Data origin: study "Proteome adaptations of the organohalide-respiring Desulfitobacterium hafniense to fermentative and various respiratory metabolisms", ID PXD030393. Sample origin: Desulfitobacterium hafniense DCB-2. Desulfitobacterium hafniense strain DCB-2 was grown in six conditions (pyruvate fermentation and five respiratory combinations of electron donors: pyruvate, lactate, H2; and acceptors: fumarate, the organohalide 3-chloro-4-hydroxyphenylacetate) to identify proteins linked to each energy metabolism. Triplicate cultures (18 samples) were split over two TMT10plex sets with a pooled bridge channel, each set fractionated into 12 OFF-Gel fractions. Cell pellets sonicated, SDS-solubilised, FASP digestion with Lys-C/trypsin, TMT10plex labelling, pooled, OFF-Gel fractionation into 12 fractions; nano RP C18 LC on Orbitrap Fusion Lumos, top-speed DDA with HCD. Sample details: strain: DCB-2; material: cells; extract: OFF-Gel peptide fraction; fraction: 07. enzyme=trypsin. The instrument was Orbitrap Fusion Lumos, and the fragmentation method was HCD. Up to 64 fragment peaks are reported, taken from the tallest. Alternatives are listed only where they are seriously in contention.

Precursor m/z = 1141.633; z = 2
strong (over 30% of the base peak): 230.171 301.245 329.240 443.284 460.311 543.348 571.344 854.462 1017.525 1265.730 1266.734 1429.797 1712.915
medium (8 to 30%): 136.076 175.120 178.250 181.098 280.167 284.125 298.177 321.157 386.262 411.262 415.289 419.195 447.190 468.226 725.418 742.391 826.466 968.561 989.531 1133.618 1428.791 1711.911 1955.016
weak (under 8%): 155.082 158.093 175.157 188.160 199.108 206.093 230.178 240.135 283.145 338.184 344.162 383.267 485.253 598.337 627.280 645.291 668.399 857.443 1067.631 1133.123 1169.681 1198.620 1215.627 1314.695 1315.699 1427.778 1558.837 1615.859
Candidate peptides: {"(tmt)-VGGQPGEYPTVLIGSIFYR": 0.99}
Mods: a TMT 6/10/11-plex tag on the N-terminus
Chemical formula: C104[13C]4H165N24[15N]O29
Calculated monoisotopic mass: 2281.2310 Da
Matched intensity: 83%
Backbone bonds with an ion: 16 of 18
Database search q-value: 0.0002
Source protein: [methyl-Co(III) glycine betaine-specific corrinoid protein]--tetrahydrofolate methyltransferase (mtgA, Q24SP6)
Location: 18-36
Taxon: Desulfitobacterium hafniense
Precursor neutral mass: 2281.251 Da
Fragment assignments: y1 175.120; y2 338.184; y3 485.253; y4 598.337; y6 742.391; y8 968.561; y9 1067.631; y11 1265.730; y12 1428.791; y15 1711.911; b1 329.240; b2 386.262; b3 443.284; b4 571.344; b5 668.399; b6 725.418; b7 854.462; b8 1017.525; b10 1215.627; b11 1314.695; b12 1427.778; y1-NH3 158.093; y2-NH3 321.157; y3-NH3 468.226; a1 301.245; a3 415.289; a4 543.348; a7 826.466; a8 989.531; p-NH3^2 1133.123; internal-PG 155.082; internal-PT-H2O 181.098; internal-PT 199.108; internal-PTV-H2O 280.167; internal-PGE 284.125; internal-PTV 298.177; internal-VLIG 383.267; internal-PTVL 411.262; internal-PGEY 447.190; internal-PGEYPT 645.291; Y immonium 136.076; whole tag 230.171; p-NH3^2 13C 1133.618; y11 13C 1266.734; b11 13C 1315.699; y12 13C 1429.797